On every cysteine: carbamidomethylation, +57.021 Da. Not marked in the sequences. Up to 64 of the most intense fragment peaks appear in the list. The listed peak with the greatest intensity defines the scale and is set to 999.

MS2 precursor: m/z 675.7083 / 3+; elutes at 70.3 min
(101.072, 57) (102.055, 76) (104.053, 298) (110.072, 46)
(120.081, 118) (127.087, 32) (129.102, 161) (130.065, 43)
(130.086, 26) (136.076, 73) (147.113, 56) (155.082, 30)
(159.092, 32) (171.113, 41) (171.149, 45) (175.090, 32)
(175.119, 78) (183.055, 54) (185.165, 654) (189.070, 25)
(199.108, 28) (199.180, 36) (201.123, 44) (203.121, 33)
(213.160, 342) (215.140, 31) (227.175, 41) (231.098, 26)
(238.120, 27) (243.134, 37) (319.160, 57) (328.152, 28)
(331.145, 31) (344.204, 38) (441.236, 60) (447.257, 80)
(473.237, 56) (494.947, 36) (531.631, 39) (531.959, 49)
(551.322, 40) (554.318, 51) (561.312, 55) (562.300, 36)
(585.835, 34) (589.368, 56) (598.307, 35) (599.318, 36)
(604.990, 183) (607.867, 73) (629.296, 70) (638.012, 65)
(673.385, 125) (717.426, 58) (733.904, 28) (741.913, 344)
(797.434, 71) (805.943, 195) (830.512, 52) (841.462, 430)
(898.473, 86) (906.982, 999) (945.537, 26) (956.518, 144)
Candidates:
  LVMAQHMIRDIQTLLSR [firm]
Monoisotopic mass: 2024.1023 Da
Precursor mass error: +0.4 ppm
Source protein: Large proline-rich protein BAG6 (BAG6, P46379)
Residues: 166-182
Neutral mass: 2024.103 Da
Residues the ladder does not order: T13-S16
Annotation: y1 = 175.119 | y5 = 589.368 | y6 = 717.426 | y7 = 830.512 | y8 = 945.537 | y9++ = 551.322 | y10++ = 607.867 | y11++ = 673.385 | y12++ = 741.913 | y13++ = 805.943 | y14++ = 841.462 | y14+++ = 561.312 | y15++ = 906.982 | y15+++ = 604.990 | y16++ = 956.518 | y16+++ = 638.012 | b2 = 213.160 | b3 = 344.204 | b10++ = 598.307 | y13-NH3++ = 797.434 | y15-NH3++ = 898.473 | a2 = 185.165 | int. LL-CO = 199.180 | int. LS = 201.123 | int. TL = 215.140 | int. LL = 227.175 | int. MAQ = 331.145 | Q immonium = 101.072 | M immonium = 104.053 | H immonium = 110.072

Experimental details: The material is from Homo sapiens. Sample conditions: material: ejaculated spermatozoa. The digestion used trypsin. Ion dissociation was performed by HCD.